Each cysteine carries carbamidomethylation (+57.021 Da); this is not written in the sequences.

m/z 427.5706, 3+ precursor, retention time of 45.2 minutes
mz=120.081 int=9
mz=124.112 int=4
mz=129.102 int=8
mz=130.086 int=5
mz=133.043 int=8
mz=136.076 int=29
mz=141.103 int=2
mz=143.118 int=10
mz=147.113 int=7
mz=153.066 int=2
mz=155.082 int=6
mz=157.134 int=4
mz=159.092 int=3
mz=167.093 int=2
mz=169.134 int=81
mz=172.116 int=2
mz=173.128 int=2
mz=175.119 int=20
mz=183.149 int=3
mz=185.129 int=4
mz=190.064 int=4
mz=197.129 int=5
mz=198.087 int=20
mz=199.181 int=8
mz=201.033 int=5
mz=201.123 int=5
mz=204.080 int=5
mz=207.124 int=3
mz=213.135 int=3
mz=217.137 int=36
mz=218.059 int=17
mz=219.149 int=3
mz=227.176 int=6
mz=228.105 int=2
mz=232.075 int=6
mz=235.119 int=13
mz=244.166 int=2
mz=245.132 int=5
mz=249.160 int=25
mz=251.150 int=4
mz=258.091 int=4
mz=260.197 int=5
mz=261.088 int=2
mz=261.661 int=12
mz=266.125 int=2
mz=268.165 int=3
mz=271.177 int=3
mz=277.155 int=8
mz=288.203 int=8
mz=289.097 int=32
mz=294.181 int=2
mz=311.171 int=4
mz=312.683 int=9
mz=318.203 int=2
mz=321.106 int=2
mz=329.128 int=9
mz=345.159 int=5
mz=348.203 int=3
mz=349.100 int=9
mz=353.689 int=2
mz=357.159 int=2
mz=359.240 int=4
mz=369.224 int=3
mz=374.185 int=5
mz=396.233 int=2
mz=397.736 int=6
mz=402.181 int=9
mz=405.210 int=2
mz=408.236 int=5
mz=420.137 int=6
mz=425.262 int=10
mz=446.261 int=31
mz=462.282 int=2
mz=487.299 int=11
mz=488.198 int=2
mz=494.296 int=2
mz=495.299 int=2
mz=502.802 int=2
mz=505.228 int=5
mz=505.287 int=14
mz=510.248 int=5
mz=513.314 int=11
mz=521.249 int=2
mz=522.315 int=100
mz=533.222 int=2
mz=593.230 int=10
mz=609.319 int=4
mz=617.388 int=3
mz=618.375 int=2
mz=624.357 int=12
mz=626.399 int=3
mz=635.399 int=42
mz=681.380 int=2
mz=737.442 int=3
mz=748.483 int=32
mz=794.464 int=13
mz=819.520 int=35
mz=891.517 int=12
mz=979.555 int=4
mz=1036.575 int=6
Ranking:
- LMGCAILPHLR (99%)
Modified residues: only the fixed ones | Chemical formula: C56H97N17O13S2 | Theoretical neutral mass: 1279.6893 Da | Precursor mass error: +0.5 ppm | Explained intensity: 44% | Organism: Homo sapiens | Order not fixed by the main ion series: L1-M2
Interpreted peaks: {"Imm-C(cam)": 133.043, "y1+": 175.119, "y3++": 213.135, "a2+": 217.137, "b2+": 245.132, "y4++": 261.661, "y2-NH3+": 271.177, "y2+": 288.203, "int. GCA": 289.097, "y5++": 318.203, "int. CAI": 345.159, "int. LPH": 348.203, "int. MGC": 349.100, "int. GCAI": 402.181, "y3-NH3+": 408.236, "int. MGCA": 420.137, "y3+": 425.262, "a5+": 505.228, "y4-NH3+": 505.287, "y4+": 522.315, "b5+": 533.222, "y5-NH3+": 618.375, "y5+": 635.399, "y6+": 748.483, "y7+": 819.520, "y8+": 979.555, "y9+": 1036.575}

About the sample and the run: Taxonomy: Homo sapiens. Sample details: clinical group: histologically normal; time: adult; material: monocytes; extract: basic reversed-phase peptide fractionation; method: basic reversed-phase fractionation, LTQ Orbitrap Elite; fraction: 06. Spectra were acquired by HCD fragmentation.